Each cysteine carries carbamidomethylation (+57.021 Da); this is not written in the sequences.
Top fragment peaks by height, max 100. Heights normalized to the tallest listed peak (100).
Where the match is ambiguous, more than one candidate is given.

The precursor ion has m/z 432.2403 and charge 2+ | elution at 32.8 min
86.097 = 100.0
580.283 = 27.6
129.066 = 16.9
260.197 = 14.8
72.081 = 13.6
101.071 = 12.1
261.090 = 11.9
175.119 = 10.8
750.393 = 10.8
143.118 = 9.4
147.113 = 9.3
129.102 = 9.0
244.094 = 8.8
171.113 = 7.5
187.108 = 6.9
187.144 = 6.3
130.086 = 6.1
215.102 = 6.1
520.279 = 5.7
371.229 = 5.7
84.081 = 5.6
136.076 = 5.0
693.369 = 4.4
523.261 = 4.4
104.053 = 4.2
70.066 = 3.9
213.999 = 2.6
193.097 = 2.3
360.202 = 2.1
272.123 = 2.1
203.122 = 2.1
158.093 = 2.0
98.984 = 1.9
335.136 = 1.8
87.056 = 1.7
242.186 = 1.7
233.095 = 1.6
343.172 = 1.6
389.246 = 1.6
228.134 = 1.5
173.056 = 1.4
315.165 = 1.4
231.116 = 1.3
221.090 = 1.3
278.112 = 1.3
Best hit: LGIGYNAR
Probability correct: 0.99
Modified residues: none
Calculated mass: 862.4661 Da
Error: -0.1 ppm
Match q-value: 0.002
Marked peaks:
175.119 → y1+
360.202 → y3+
523.261 → y4+
580.283 → y5+
693.369 → y6+
750.393 → y7+
171.113 → b2+
158.093 → y1-NH3+
343.172 → y3-NH3+
143.118 → a2+
193.097 → GY-CO internal
221.090 → GY internal
228.134 → GIG internal
278.112 → YN internal
335.136 → GYN internal
86.097 → immonium L/I
87.056 → immonium N
136.076 → immonium Y

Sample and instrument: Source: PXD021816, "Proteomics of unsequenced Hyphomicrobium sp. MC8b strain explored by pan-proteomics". This sample is of Hyphomicrobium sp. MC8b origin. Experimental condition: strain: MC8b; material: cells; medium: mineral minimal medium; time: exponential phase; genome: PRJEB40967. Peptides were generated by digestion with trypsin. MS used: Q Exactive HF.